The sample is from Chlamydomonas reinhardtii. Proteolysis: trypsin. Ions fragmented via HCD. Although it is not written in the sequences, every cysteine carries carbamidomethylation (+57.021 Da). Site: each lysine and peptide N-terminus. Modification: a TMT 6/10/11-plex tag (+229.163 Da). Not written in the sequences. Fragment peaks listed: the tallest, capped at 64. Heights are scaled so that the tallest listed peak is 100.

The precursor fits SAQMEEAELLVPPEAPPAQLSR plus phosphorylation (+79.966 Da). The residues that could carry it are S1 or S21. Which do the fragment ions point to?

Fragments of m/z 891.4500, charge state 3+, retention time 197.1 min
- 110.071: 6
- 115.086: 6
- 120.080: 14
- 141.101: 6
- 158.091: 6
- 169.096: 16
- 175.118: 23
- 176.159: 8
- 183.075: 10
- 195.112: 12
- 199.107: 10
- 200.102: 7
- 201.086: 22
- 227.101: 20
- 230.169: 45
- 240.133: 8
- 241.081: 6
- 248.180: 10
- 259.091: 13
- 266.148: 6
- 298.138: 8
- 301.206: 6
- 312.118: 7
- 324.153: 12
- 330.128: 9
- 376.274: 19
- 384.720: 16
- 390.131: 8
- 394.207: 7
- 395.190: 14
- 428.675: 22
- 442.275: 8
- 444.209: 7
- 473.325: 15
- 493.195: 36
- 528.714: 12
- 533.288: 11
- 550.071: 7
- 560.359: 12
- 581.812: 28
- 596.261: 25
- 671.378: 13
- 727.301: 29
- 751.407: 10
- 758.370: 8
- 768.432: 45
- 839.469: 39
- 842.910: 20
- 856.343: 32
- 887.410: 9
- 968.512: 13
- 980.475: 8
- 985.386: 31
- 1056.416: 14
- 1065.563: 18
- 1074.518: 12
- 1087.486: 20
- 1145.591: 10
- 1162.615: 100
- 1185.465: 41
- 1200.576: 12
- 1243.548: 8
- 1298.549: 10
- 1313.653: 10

Result: site S1, S[Phospho]AQMEEAELLVPPEAPPAQLSR. Supporting ion data: y(7) at 768.432, y(11) at 1162.615 and b(8) at 1185.465. Fit: S1, not S21.

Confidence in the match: very strong, 98%
Marked peaks: int AP-CO at 141.10, y(1)-NH3 at 158.09, int AP at 169.10, y(1) at 175.12, int EA-H2O at 183.08, int PP at 195.11, int PE-CO at 199.11, int AQ at 200.10, int EA at 201.09, int PE at 227.10, whole tag at 230.17, int EE-H2O at 241.08, int EE at 259.09, int APP at 266.15, int PEA at 298.14, int EEA-H2O at 312.12, int PPE at 324.15, int EEA at 330.13, y(7)++ at 384.72, int MEE at 390.13, int PPAQ at 394.21, int PPEA at 395.19, y(10)++ at 533.29, y(11)++ at 581.81, b(3) at 596.26, y(6) at 671.38, b(4) at 727.30, y(7)-NH3 at 751.41, b(5)-H3PO4 at 758.37, y(7) at 768.43, y(8) at 839.47, b(5) at 856.34, b(6)-H3PO4 at 887.41, y(9) at 968.51, b(6) at 985.39, b(7) at 1056.42, y(10) at 1065.56, b(8)-H3PO4 at 1087.49, y(11)-NH3 at 1145.59, y(11) at 1162.62, b(8) at 1185.47, b(9)-H3PO4 at 1200.58, b(9) at 1298.55, b(10)-H3PO4 at 1313.65